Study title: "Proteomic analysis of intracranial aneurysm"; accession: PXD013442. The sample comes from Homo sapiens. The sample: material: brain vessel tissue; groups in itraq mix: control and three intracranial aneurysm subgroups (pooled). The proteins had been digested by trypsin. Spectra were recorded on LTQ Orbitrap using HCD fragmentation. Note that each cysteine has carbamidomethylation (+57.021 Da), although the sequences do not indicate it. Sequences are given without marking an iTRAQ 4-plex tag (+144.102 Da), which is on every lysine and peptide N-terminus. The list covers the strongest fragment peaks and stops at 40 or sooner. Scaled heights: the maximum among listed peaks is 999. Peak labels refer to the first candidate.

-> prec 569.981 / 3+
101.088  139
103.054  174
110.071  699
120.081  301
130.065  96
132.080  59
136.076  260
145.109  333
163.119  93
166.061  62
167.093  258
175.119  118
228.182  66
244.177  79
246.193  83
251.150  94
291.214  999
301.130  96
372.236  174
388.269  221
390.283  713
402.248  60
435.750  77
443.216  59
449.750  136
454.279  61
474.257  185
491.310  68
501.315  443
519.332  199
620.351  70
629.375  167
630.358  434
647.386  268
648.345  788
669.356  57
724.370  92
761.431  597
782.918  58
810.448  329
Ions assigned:
291.21	y1
390.28	y2
647.39	y4
810.45	y5
474.26	y6++
244.18	b1
372.24	b2
648.35	b4
761.43	b5
449.75	b6++
501.32	y3-H2O
629.38	y4-H2O
630.36	y4-NH3
724.37	y10-NH3++
491.31	a3
620.35	a4
251.15	int(LH)
301.13	int(HY)
110.07	imm H
120.08	imm F
136.08	imm Y
145.11	cleaved tag
Sequence: VQFELHYQEVK - very strong
Modified residues: only the fixed ones | Calculated mass: 1706.9235 Da | Intensity explained: 79% | Bonds covered: 8 of 10 | Taxon: Homo sapiens | Measured neutral mass: 1706.921 Da